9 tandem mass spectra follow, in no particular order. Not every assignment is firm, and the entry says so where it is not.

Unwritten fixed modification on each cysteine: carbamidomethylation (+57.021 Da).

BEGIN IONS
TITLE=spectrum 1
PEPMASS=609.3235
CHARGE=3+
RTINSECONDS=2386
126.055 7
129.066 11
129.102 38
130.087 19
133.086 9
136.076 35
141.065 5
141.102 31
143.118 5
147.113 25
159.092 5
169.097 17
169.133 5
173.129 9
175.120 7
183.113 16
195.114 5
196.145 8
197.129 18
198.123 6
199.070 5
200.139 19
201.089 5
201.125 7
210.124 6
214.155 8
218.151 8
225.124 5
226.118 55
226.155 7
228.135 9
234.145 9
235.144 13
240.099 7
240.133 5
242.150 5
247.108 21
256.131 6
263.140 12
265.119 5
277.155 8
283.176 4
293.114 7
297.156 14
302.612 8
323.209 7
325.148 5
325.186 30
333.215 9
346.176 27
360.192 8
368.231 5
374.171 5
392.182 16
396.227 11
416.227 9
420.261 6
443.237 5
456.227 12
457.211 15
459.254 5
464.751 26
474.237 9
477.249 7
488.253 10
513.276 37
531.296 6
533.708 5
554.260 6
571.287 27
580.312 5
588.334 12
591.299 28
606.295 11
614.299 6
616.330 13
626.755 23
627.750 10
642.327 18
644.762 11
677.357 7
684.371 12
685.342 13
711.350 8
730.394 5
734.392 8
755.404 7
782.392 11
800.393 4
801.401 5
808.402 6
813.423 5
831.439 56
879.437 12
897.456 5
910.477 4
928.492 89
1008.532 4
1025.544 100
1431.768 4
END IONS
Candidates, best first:
- APQVYT(fo)IPPPKEQMAK 40%
Fragment annotation: y1-H2O (129.102); y1-NH3 (130.087); imm Y (136.076); a2 (141.102); y1 (147.113); b2 (169.097); y2-H2O (200.139); y2-NH3 (201.125); y2 (218.151); b3 (297.156); int PPK (323.209); int PQV (325.186); a4 (368.231); int VYT(fo)-H2O (374.171); int VYT(fo) (392.182); b4 (396.227); y7 2+ (416.227); int PPPK (420.261); y8 2+ (464.751); y4 (477.249); int PQVY (488.253); y9 2+ (513.276); int PPKEQ (580.312); y5 (606.295); int PKEQM (614.299); int PPKEQM (711.350); y6 (734.392); y7-H2O (813.423); y7 (831.439); y8-H2O (910.477); y8 (928.492); y9 (1025.544)

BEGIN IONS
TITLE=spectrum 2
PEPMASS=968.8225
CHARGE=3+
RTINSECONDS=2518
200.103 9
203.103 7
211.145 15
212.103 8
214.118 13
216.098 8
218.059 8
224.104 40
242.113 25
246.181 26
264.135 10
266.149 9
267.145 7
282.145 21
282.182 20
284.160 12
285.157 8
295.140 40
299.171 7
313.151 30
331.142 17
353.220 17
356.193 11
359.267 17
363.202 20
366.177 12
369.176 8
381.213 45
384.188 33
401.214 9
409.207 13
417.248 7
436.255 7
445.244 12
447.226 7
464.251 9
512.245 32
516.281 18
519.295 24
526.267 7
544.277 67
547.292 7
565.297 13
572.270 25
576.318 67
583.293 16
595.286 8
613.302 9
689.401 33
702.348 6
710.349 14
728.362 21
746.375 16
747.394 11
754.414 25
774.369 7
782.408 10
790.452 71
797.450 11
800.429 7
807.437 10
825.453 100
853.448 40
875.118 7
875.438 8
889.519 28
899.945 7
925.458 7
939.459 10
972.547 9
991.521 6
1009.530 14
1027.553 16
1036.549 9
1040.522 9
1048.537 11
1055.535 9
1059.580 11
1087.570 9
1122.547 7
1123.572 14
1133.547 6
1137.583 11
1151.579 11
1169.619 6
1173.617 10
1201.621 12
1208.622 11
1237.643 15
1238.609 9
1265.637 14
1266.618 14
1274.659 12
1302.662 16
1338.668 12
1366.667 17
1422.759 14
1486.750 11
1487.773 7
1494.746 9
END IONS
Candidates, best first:
- TTPPSVYPLAPGSAAQTNS(fo)M(ox)VTLGCLVK 60%
- TTPPSVYPLAPGSAAQT(fo)NSM(ox)VTLGCLVK 20%
- TTPPSVYPLAPGS(fo)AAQTNSM(ox)VTLGCLVK 10%
Fragment annotation for the first candidate: b2 (203.103); int GSA (216.098); int PGS-H2O (224.104); int PGS (242.113); y2 (246.181); int PSV-H2O (266.149); b3-H2O (282.145); int PLA (282.182); int PSV (284.160); int APGS (313.151); int LGC (331.142); y3 (359.267); int PPSV (381.213); int PGSAA (384.188); y8-H2O 2+ (436.255); int YPLA (445.244); int PSVY (447.226); int PGSAAQ (512.245); y4 (519.295); int PPSVY (544.277); b6-H2O (565.297); y5 (576.318); y6 (689.401); b7-H2O (728.362); b7 (746.375); y14-H2O 2+ (774.369); y7 (790.452); y8 (889.519); y18 2+ (939.459); b10-H2O (1009.530); b10 (1027.553); y9 (1036.549); y10 (1151.579); y11-CH4SO (1201.621); y11 (1265.637); y12 (1366.667); y13 (1494.746)

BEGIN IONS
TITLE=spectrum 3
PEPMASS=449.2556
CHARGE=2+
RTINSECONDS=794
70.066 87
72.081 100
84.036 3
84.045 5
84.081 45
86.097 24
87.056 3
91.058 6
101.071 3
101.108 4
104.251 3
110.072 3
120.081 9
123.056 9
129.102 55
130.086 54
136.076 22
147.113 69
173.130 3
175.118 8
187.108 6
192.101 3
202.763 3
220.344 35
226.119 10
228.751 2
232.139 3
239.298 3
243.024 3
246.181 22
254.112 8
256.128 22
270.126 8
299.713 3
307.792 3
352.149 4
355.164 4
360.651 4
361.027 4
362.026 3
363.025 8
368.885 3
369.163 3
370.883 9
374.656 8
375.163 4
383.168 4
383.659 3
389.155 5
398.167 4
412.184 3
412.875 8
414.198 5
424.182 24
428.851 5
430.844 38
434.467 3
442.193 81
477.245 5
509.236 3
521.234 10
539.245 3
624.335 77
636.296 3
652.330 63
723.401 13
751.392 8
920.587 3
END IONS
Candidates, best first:
- (fo)-DLANPIVK 80%
Fragment annotation: imm P (70.066); imm V (72.081); imm K-NH3 (84.081); imm L/I (86.097); imm N (87.056); imm K (101.108); y1-H2O (129.102); y1-NH3 (130.086); y1 (147.113); y2 (246.181); a4 (414.198); b4-H2O (424.182); b4 (442.193); b5-H2O (521.234); b5 (539.245); a6 (624.335); b6 (652.330); a7 (723.401); b7 (751.392)

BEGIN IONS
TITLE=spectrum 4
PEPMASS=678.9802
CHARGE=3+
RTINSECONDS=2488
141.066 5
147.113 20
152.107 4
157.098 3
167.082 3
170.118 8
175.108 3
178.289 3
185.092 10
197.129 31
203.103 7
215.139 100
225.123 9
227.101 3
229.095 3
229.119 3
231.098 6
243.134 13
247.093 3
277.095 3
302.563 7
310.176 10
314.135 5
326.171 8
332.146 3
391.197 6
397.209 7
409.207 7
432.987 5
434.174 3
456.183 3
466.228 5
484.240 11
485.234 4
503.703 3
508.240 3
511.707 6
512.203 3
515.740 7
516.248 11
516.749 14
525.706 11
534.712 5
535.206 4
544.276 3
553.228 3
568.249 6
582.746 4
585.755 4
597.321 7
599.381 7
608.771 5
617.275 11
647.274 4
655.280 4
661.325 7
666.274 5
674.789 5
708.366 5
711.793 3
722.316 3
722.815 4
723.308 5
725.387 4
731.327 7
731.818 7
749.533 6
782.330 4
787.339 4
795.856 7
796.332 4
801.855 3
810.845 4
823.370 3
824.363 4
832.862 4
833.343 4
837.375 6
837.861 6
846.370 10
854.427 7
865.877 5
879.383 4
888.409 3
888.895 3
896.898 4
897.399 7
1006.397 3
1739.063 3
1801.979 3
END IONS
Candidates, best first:
- ELTTEIDNNIEQISSYK and a potassium ion in place of a proton (+37.956 Da), position not fixed by the fragments 90%
Fragment annotation: y1 (147.113); int TT-CO (175.108); int TT-H2O (185.092); int TT (203.103); a2 (215.139); b2-H2O (225.123); int NN (229.095); int ID (229.119); int TE (231.098); b2 (243.134); y2 (310.176); int TTE-H2O (314.135); b3-H2O (326.171); int TTE (332.146); y3 (397.209); y4-H2O (466.228); y4 (484.240); y5 (597.321); y10-NH3 2+ (608.771); y10 2+ (617.275); y11-NH3 2+ (666.274); y11 2+ (674.789); y6-NH3 (708.366); y12-H2O 2+ (722.316); y12-NH3 2+ (722.815); y6 (725.387); y12 2+ (731.327); y13-NH3 2+ (787.339); y13 2+ (795.856); y14-H2O 2+ (837.375); y14-NH3 2+ (837.861); y14 2+ (846.370); y15 2+ (896.898); y15 2+ isotope (897.399)

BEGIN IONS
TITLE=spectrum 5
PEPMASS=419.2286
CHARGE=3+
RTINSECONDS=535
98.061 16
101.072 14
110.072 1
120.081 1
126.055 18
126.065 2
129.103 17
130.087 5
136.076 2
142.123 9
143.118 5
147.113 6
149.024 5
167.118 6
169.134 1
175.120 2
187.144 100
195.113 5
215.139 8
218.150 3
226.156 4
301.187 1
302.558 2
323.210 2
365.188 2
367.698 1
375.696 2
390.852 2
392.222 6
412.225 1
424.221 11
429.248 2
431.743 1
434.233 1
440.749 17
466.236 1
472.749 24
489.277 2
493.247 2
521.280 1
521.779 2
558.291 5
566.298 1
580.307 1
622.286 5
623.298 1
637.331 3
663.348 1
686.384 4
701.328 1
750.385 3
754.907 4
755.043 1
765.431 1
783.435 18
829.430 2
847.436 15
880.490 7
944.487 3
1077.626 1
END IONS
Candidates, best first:
- TIPPPKEQM(ox)AK 99%
Fragment annotation: imm Q (101.072); y1-H2O (129.103); y1-NH3 (130.087); y1 (147.113); int PP-CO (167.118); a2 (187.144); int PP (195.113); b2 (215.139); y2 (218.150); int PK (226.156); y3-CH4SO (301.187); int PPK (323.210); y3 (365.188); y6 2+ (375.696); y7-CH4SO 2+ (392.222); y7 2+ (424.221); y4-CH4SO (429.248); y8-CH4SO 2+ (440.749); y8 2+ (472.749); y9-CH4SO 2+ (489.277); y4 (493.247); y9 2+ (521.280); y5-CH4SO (558.291); int PPKEQ (580.307); y5 (622.286); y6-CH4SO (686.384); int PKEQM(ox)A (701.328); y6 (750.385); y7-CH4SO (783.435); y7-H2O (829.430); y7 (847.436); y8-CH4SO (880.490); y8 (944.487)

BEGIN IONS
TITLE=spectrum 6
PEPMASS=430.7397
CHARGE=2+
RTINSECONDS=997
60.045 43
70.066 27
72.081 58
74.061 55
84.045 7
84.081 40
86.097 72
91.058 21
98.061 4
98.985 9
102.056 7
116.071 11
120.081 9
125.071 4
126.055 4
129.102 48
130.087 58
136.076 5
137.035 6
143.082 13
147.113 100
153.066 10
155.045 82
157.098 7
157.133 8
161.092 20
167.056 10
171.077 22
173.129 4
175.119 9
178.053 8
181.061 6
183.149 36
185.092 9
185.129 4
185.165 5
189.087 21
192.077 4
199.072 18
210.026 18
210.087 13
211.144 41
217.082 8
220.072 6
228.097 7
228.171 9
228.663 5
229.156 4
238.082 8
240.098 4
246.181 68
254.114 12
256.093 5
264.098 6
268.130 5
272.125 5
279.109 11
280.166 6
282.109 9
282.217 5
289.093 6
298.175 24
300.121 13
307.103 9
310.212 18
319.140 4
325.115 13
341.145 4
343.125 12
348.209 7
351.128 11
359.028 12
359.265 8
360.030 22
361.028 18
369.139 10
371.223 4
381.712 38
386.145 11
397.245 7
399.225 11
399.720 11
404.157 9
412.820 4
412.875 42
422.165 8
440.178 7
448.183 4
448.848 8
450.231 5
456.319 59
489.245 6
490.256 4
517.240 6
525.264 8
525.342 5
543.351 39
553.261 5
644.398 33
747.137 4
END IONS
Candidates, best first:
- (fo)-TSTSPIVK 80%
- TS(fo)TSPIVK 5%
Fragment annotation for the first candidate: imm S (60.045); imm P (70.066); imm V (72.081); imm T (74.061); imm K-NH3 (84.081); imm L/I (86.097); a1 (102.056); y1-H2O (129.102); y1-NH3 (130.087); y1 (147.113); a2 (189.087); b2-H2O (199.072); b2 (217.082); y2-H2O (228.171); y4 2+ (228.663); y2-NH3 (229.156); y2 (246.181); int SPI-H2O (280.166); int SPI (298.175); b3-H2O (300.121); int PIV (310.212); y3 (359.265); int SPIV (397.245); int TSPI (399.225); y4 (456.319); y5-H2O (525.342); y5 (543.351); y6 (644.398)

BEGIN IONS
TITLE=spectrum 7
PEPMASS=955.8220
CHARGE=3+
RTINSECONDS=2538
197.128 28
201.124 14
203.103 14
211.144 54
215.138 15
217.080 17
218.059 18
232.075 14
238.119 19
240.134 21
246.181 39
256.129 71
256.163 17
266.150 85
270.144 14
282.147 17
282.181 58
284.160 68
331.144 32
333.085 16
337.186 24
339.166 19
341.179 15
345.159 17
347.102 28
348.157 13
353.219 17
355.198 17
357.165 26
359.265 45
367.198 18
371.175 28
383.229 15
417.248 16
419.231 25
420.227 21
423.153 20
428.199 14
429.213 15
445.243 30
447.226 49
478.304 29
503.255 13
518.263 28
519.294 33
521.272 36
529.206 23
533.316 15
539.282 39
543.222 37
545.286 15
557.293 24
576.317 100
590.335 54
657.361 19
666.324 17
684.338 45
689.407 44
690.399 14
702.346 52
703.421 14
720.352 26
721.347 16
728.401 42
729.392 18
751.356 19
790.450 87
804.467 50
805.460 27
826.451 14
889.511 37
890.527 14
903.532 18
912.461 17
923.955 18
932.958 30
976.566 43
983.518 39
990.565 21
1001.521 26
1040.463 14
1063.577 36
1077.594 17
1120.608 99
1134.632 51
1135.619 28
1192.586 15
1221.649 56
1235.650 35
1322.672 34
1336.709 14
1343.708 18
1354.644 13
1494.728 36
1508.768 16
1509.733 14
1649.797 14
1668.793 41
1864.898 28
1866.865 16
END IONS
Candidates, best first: no peptide assigned

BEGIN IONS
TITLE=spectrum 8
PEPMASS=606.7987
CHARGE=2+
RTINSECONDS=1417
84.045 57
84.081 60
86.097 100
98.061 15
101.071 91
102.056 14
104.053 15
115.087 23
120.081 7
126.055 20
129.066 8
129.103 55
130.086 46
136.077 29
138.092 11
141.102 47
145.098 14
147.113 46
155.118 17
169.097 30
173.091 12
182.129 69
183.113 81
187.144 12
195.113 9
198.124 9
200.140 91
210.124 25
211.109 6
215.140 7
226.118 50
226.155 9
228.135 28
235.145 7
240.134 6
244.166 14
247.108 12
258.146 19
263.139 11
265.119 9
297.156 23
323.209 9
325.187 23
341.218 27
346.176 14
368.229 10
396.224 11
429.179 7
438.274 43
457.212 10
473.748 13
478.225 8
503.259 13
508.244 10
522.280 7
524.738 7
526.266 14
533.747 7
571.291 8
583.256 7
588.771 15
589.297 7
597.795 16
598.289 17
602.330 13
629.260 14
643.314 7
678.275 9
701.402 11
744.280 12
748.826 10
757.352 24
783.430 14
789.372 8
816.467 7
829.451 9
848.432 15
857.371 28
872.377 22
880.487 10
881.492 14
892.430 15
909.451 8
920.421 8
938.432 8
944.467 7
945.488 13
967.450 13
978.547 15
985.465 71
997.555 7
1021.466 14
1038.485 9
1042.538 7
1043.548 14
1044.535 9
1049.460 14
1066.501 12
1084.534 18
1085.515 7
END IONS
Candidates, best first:
- QVLDNLTMEK plus a sodium ion in place of a proton (+21.982 Da), site not determined 90%
Fragment annotation: imm Q-NH3 (84.045); imm K-NH3 (84.081); imm L/I (86.097); a1 (101.071); imm M (104.053); y1-H2O (129.103); y1-NH3 (130.086); y1 (147.113); a2 (200.140); b2-H2O (210.124); b2-NH3 (211.109); b2 (228.135); b3-H2O (323.209); b3 (341.218); y3 (429.179); precursor-H2O 2+ (597.795); precursor-NH3 2+ (598.289); y5 (643.314); y6 (757.352); y7 (872.377); y8-H2O (967.450); y8 (985.465); b9-NH3 (1049.460); y9 (1084.534)

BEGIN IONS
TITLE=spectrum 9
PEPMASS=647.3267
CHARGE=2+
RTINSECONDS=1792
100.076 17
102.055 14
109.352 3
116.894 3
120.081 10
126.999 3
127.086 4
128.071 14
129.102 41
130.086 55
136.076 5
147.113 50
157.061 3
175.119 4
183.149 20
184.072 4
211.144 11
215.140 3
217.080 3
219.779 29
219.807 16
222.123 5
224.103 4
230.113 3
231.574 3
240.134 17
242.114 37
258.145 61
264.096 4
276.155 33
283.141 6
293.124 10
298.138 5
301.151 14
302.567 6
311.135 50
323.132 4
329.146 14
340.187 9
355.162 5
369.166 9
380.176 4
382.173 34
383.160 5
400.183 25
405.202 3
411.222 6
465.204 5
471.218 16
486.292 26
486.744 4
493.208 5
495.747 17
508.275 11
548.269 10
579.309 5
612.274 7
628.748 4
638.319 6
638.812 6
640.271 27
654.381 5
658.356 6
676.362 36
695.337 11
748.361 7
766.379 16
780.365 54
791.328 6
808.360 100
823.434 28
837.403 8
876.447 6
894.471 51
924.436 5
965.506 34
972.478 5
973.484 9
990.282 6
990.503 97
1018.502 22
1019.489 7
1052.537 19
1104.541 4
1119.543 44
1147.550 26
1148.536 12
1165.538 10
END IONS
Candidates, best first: unidentified

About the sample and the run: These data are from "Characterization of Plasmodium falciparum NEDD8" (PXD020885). Sample origin: Saccharomyces cerevisiae. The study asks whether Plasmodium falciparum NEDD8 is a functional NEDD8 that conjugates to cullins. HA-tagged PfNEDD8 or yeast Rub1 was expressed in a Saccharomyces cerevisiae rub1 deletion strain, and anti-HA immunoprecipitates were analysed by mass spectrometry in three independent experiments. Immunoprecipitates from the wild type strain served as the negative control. Anti-HA immunoprecipitation from yeast lysates; eluates run briefly into a 12% SDS-PAGE gel, single band excised, reduced, alkylated and trypsin digested in-gel, C18 ZipTip desalted; LC-MS/MS on a Q Exactive HF with HCD fragmentation. Sample details: strain: BY4741; material: anti-HA immunoprecipitate of cell lysate; genotype: wild type; treatment: anti-HA immunoprecipitation; medium: YPD; extract: in-gel tryptic digest. Proteolysis was carried out with trypsin. Setup: Q Exactive HF, HCD.